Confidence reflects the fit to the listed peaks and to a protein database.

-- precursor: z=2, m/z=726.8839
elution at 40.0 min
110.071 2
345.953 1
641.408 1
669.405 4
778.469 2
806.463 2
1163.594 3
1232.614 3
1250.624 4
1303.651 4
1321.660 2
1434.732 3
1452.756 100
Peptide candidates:
* RLLGTQHGEGNSAL [fairly high, 90%]
Chemical formula: C60H101N21O21
Theoretical neutral mass: 1451.7481 Da
Matched intensity: 97%
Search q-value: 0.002
Organism: Homo sapiens
Matched peaks:
110.071 2 immonium H
345.953 1 ?
641.408 1 a_6+
669.405 4 b_6+
778.469 2 a_7+
806.463 2 b_7+
1163.594 3 b_11+
1232.614 3 b_12-H2O+
1250.624 4 b_12+
1303.651 4 b_13-H2O+
1321.660 2 b_13+
1434.732 3 ?
1452.756 100 precursor+

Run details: Sampled organism(s): Homo sapiens. Sample details: run type: fraction series; strain: SK-N-MC expressing HLA-A*02:01; material: cells; health: Ewing sarcoma; treatment: untreated; extract: HLA class I peptides (bb7.2 immunoprecipitation); fraction: 6. Note that the peptides were measured with no protease digestion. The mass spectrometer used for acquisition was Orbitrap Fusion.